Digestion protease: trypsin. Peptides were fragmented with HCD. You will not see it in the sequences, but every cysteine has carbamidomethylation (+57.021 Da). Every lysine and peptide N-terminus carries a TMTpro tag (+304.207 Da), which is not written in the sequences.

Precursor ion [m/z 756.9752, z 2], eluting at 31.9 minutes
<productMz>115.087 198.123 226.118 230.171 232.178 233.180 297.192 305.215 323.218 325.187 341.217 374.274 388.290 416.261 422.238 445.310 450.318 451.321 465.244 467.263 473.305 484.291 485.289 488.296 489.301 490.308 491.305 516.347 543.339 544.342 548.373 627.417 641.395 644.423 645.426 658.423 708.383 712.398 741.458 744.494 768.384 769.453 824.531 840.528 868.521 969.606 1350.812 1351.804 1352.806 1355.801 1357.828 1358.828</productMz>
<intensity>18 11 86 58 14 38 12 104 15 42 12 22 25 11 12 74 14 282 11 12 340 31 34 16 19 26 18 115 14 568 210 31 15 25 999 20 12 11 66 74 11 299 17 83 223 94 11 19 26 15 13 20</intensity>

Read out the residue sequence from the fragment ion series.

From precursor m/z 756.9752 and charge 2+, the neutral mass comes to 1511.936 Da.

Reading from the C-terminal end, the y series starts at water plus a proton (19.018):
y1 451.321: +432.303 = K(+304.21)
y2 548.373: +97.052 = P
y3 645.426: +97.053 = P
y4 744.494: +99.068 = V
y6 969.606: +225.112 = maybe P + Q; order not shown
Beyond the last y ion, up to the whole peptide (MH+): 543.34 = an unassigned stretch

With a proton (1.007) as the starting point, the b ladder from the N-terminus reads:
b2 473.305: +472.298 = maybe A + P, after taking off the terminal +304.21; order not shown
b3 544.342: +71.037 = A
b4 641.395: +97.053 = P
b5 769.453: +128.058 = Q
b6 868.521: +99.068 = V
Delta mass, final b ion to full peptide (MH+ minus water): 626.41 = an unassigned stretch

These steps get as far as <gap 472.298>APQVPPK, leaving the gaps open.

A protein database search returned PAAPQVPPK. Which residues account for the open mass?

The gap of 472.298 is (tmtpro)-PA, calculated 472.297.
Total: 1511.932 Da calculated, 1511.936 Da from the precursor.

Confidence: 99%
Assigned peaks: 198.123 is internal PQ-CO, 226.118 is internal PQ, 305.215 is whole tag, 325.187 is internal PQV, 374.274 is a1, 422.238 is internal PQVP, 445.310 is a2, 451.321 is y1, 473.305 is b2, 516.347 is a3, 544.342 is b3, 548.373 is y2, 627.417 is y3-H2O, 641.395 is b4, 645.426 is y3, 741.458 is a5, 744.494 is y4, 769.453 is b5, 840.528 is a6, 868.521 is b6, 969.606 is y6